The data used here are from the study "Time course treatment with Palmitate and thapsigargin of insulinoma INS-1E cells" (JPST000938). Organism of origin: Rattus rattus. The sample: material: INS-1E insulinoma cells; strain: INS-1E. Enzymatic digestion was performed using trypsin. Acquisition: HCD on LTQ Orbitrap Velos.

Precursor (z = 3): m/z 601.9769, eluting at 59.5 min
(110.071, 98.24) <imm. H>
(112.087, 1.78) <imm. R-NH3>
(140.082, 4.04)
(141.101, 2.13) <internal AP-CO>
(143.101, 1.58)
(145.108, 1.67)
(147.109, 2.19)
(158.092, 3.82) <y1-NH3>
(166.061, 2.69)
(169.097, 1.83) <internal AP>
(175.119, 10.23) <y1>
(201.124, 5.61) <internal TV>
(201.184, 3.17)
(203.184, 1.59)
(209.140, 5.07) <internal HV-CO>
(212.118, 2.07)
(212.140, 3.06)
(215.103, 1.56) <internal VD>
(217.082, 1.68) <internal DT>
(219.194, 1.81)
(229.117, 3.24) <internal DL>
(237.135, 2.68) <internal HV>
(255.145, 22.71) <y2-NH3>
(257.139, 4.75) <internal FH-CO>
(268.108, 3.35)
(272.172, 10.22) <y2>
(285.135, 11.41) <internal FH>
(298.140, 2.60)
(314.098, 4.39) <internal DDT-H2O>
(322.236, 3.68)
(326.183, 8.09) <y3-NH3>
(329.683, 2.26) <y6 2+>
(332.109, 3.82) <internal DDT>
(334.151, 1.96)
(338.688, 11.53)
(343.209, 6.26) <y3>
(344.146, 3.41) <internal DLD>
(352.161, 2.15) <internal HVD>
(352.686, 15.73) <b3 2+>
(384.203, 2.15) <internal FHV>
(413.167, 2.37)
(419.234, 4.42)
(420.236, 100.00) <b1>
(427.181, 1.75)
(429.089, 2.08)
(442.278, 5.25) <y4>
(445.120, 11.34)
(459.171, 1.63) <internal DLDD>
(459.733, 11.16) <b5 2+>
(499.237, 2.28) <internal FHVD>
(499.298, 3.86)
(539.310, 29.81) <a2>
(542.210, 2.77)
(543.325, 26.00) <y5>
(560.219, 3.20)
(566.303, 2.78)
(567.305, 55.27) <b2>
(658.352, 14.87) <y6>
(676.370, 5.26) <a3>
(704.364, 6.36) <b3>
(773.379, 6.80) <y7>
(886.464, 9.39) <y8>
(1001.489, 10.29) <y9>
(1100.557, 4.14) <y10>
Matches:
1. (itraq8)-DFHVDLDDTVAPR (99%)
Mods: an iTRAQ 8-plex tag on the N-terminus
Precursor mass error: -0.9 ppm
Bonds covered: 12 of 12
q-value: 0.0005
Source protein: DNA topoisomerase 2-alpha (Top2a, P41516)
Precursor neutral mass: 1802.909 Da
Order not fixed by the main ion series: none